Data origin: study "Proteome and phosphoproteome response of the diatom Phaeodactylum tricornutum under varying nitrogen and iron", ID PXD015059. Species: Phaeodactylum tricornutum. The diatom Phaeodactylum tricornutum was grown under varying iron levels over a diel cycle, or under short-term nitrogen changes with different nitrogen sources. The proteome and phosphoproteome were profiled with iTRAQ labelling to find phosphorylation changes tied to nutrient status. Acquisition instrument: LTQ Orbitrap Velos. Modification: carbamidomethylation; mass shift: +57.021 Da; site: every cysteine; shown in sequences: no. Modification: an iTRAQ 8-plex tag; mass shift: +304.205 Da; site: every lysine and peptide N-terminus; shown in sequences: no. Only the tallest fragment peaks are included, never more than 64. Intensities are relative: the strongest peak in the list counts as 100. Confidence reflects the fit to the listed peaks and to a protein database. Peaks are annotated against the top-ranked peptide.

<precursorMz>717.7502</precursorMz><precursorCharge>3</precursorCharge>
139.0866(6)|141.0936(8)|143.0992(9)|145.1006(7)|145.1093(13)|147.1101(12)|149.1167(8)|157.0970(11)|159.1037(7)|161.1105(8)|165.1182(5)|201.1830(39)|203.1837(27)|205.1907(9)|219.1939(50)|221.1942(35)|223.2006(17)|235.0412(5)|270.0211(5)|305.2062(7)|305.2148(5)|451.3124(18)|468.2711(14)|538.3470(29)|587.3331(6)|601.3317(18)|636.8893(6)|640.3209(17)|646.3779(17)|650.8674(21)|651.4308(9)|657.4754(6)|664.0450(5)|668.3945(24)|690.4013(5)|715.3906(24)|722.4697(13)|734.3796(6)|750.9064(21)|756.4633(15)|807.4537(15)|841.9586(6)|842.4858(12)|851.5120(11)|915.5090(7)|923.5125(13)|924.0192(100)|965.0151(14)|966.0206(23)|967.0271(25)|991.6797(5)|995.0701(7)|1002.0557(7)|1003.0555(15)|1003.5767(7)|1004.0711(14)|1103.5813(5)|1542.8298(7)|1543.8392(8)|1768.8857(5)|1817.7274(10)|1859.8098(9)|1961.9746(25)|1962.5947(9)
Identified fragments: 305.2148 tag ion | 451.3124 y1 | 468.2711 b1 | 538.3470 y2 | 601.3317 b5^2 | 640.3209 b3 | 650.8674 b6^2 | 651.4308 y3 | 715.3906 b7^2 | 722.4697 y4 | 750.9064 b8^2 | 756.4633 y8^2 | 807.4537 b9^2 | 841.9586 b10-H2O^2 | 842.4858 y10^2 | 851.5120 y5
Sequences that fit: {"YGDKEVEAISK": "99%"}
Modifications: only the fixed ones
Chemical formula: C75[13C]21H159N22[15N]3O29
Calculated mass: 2150.2351 Da
Precursor error: -2.9 ppm
Bond coverage: 8 of 10